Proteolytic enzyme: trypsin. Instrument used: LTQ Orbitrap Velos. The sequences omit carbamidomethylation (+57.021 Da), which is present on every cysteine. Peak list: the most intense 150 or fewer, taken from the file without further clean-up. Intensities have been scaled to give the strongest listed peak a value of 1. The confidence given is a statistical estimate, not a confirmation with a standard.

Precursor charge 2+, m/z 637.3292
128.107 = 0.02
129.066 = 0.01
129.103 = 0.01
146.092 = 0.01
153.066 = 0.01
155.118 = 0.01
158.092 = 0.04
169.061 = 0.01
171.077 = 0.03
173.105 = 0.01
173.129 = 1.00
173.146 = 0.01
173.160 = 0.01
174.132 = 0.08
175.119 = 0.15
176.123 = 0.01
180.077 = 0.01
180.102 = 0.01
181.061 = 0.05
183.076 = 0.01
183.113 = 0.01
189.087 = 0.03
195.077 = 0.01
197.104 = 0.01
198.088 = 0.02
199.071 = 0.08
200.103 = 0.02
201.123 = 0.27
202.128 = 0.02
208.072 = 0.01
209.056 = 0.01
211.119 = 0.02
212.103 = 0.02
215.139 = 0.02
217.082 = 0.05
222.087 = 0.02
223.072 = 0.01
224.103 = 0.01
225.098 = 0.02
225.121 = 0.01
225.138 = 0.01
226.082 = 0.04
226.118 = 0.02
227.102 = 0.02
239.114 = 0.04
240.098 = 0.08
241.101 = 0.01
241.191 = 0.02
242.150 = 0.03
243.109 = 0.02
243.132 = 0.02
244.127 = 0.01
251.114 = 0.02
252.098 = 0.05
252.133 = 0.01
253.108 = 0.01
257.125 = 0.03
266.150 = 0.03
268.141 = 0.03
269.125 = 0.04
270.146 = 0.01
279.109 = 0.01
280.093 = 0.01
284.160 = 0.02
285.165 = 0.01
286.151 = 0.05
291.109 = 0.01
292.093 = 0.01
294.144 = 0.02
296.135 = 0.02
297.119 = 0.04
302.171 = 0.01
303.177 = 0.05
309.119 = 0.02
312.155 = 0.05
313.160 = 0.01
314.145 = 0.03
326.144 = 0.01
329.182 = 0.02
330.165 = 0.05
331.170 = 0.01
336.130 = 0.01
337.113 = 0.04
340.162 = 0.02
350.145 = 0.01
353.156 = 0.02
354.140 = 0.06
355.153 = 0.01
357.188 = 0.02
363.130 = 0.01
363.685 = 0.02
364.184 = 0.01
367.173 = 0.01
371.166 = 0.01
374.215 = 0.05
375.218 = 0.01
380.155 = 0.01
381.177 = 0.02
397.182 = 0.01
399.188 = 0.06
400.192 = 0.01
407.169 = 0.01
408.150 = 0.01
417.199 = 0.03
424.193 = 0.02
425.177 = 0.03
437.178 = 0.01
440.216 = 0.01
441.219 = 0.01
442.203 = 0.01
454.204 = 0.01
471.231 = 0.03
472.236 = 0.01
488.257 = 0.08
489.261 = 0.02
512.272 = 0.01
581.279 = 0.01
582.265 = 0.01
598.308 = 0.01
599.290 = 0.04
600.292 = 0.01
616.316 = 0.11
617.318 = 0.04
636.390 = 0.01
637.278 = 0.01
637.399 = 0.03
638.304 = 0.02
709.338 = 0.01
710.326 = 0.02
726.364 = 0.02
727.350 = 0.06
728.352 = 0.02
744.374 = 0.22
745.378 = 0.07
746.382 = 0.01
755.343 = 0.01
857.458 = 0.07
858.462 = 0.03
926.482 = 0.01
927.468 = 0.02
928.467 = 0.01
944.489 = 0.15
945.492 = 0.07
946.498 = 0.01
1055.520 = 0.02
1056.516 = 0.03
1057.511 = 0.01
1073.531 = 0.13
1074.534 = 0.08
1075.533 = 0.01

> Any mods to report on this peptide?
Negative.

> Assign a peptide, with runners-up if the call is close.
SIESIQQNAQR [almost certain, 99%]

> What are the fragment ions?
158.092	y1-NH3
173.129	a2
174.132	a2 13C
175.119	y1
176.123	y1 13C
183.113	b2-H2O
189.087	int. ES-CO
199.071	int. ES-H2O
200.103	int. AQ
201.123	b2
202.128	b2 13C
215.139	int. IE-CO
217.082	int. ES
225.121	int. IE-H2O
242.150	int. IQ
243.109	int. QN
243.132	int. IE
257.125	int. QQ
285.165	y2-H2O
286.151	y2-NH3
302.171	a3
303.177	y2
312.155	b3-H2O
313.160	b3-H2O 13C
314.145	int. QNA
329.182	int. SIQ
330.165	b3
331.170	b3 13C
357.188	y3-NH3
371.166	int. QQN
374.215	y3
375.218	y3 13C
399.188	b4-H2O
400.192	b4-H2O 13C
417.199	b4
442.203	int. QQNA
471.231	y4-NH3
472.236	y4-NH3 13C
488.257	y4
489.261	y4 13C
512.272	b5-H2O
599.290	y5-NH3
600.292	y5-NH3 13C
616.316	y5
617.318	y5 13C
727.350	y6-NH3
728.352	y6-NH3 13C
744.374	y6
745.378	y6 13C
746.382	y6 13C2
857.458	y7
858.462	y7 13C
926.482	y8-H2O
927.468	y8-NH3
928.467	y8-NH3 13C
944.489	y8
945.492	y8 13C
946.498	y8 13C2
1055.520	y9-H2O
1056.516	y9-H2O 13C
1057.511	y9-H2O 13C2
1073.531	y9
1074.534	y9 13C
1075.533	y9 13C2

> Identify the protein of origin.
60S ribosomal protein L13 (MGAL_10B004683, A0A8B6C827), residues 106 to 116.

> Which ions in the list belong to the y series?
y1, y2, y3, y4, y5, y6, y7, y8 and y9.

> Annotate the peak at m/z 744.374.
Ion y6 is the peak at m/z 744.374: the last 6 residues (QQNAQR), charge 1+.

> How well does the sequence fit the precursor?
The calculated m/z is 637.3284, so the error is +1.3 ppm.